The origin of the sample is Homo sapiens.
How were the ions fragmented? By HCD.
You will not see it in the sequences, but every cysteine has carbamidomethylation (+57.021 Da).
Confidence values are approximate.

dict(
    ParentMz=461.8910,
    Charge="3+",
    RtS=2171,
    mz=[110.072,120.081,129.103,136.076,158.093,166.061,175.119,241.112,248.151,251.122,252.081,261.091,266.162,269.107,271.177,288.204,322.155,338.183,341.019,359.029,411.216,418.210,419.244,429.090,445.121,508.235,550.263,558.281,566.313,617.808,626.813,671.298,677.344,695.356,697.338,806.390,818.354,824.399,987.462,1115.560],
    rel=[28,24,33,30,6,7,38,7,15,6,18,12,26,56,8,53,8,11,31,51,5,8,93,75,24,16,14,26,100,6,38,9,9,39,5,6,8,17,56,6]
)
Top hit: MHKYEEFMLR
Conf.: secure, 99%
Chemical formula: C62H94N16O16S2
Monoisotopic mass: 1382.6475 Da
Precursor mass error: +2.6 ppm
Precursor neutral mass: 1382.651 Da
Order not fixed by the main ion series: none
Labelled peaks:
y1: 175.119
y2: 288.204
y3: 419.244
y4: 566.313
y5: 695.356
y6: 824.399
y7: 987.462
y8: 1115.560
y8++: 558.281
y9++: 626.813
y9+++: 418.210
b2: 269.107
b6: 818.354
y1-NH3: 158.093
y2-NH3: 271.177
y5-H2O: 677.344
y6-H2O: 806.390
y9-H2O++: 617.808
b5-H2O: 671.298
a2: 241.112
int. HK: 266.162
imm. H: 110.072
imm. F: 120.081
imm. Y: 136.076